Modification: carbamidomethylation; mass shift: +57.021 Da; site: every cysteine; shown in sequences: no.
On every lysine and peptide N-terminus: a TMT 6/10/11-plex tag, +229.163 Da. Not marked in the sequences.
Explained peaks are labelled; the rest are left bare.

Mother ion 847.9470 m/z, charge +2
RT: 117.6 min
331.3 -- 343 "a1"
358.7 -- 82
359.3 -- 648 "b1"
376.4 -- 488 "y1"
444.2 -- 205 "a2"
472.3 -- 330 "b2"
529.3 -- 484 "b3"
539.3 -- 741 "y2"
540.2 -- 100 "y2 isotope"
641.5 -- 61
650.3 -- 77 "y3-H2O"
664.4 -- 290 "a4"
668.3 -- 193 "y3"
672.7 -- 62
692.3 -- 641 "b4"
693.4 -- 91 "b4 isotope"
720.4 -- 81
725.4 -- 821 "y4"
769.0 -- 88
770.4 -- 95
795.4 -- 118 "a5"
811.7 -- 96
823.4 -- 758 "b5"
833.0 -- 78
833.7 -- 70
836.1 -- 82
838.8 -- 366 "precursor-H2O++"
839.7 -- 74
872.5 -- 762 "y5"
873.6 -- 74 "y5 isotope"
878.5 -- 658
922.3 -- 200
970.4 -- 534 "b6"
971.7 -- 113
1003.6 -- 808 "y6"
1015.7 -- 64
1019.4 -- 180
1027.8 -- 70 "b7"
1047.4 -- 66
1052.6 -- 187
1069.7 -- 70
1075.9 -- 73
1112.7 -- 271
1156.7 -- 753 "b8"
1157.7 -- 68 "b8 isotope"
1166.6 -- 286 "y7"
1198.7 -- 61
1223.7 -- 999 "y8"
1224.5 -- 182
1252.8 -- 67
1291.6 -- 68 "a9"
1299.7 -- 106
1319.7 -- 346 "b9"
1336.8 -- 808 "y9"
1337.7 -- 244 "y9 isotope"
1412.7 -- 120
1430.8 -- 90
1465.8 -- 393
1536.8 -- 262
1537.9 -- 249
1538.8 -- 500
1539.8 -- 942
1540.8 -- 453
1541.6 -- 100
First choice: EIGYMFGQ[+0.9840]YK
Probability correct: 99%
PTMs: deamidation on Q8 | Chemical formula: C74[13C]8H121N13[15N]2O21S | Mass error: +0.2 ppm | Intensity explained: 67% | Bonds covered: 9 of 9

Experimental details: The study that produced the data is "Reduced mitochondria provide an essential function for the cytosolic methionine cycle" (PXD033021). Source species: Paratrimastix pyriformis. Recorded for this sample: material: cells; tmt channels: differential centrifugation subcellular fractions (LOPIT). The protease here was trypsin. For these measurements the instrument was Orbitrap Fusion and fragmentation was done by CID. The fragment scans are low resolution (about ±0.5 m/z).